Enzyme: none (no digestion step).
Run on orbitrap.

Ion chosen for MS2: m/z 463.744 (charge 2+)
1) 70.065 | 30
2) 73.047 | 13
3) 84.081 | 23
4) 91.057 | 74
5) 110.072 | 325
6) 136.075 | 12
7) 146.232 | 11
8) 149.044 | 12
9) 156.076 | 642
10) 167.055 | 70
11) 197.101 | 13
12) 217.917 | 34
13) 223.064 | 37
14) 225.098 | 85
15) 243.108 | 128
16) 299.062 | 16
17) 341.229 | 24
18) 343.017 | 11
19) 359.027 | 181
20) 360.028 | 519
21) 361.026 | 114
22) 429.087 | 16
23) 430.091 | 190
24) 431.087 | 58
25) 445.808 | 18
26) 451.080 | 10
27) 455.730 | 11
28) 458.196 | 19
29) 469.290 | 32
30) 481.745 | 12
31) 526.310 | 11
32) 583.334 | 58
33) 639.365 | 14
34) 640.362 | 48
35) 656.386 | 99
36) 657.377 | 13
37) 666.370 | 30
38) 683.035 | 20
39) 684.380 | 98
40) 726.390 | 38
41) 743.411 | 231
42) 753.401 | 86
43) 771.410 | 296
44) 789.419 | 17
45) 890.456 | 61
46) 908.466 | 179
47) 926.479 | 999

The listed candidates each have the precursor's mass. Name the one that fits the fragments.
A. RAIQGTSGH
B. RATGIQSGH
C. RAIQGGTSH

C fits best. Matched b and y ions by option: 6 for A, 2 for B and 9 for C.

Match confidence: 99%
Peak labels: 110.07 is Imm-H, 156.08 is y1, 225.10 is y2-H2O, 243.11 is y2, 341.23 is b3, 458.20 is y5, 469.29 is b4, 526.31 is b5, 583.33 is b6, 656.39 is a7, 666.37 is b7-H2O, 684.38 is b7, 743.41 is a8, 753.40 is b8-H2O, 771.41 is b8, 926.48 is prec